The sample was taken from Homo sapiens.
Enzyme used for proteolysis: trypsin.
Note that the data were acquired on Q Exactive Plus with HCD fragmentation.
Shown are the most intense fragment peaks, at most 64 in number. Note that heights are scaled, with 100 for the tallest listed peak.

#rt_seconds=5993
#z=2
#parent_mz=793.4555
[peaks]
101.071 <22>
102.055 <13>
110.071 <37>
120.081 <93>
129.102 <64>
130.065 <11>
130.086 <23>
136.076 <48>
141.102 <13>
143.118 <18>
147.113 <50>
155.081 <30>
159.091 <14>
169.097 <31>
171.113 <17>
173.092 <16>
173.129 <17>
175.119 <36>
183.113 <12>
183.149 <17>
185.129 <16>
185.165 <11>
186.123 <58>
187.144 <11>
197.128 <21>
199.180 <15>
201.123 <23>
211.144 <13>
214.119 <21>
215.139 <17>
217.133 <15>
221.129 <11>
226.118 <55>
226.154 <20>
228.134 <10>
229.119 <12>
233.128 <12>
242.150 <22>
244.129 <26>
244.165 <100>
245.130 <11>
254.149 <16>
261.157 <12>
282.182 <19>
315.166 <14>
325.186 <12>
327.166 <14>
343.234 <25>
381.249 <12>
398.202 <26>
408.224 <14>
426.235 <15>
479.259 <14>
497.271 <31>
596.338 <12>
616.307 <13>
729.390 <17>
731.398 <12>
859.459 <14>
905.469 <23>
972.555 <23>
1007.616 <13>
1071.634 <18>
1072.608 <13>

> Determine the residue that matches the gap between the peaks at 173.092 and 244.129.
A difference of 71.037 is observed; it matches alanine (A), residue mass 71.037.

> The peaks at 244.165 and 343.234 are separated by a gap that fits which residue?
With a residue mass of 99.068, valine (V) matches the gap of 99.069.

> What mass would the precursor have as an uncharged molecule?
Applying (m/z − 1.00728) × 2 yields 1584.896 Da.

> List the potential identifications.
ATAATVVLQAM(ox)GLVPK (secure, 99%)

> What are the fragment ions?
147.113 -> y(1), 244.165 -> y(2), 343.234 -> y(3), 972.555 -> y(9), 173.092 -> b(2), 244.129 -> b(3), 315.166 -> b(4), 129.102 -> y(1)-H2O, 130.086 -> y(1)-NH3, 226.154 -> y(2)-H2O, 155.081 -> b(2)-H2O, 226.118 -> b(3)-H2O, 398.202 -> b(5)-H2O, 497.271 -> b(6)-H2O, 596.338 -> b(7)-H2O, 101.071 -> Q immonium

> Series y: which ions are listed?
y1, y2, y3 and y9.

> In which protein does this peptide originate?
Isoform A of Protein SON (SON, P18583-2), residues 2110 to 2125.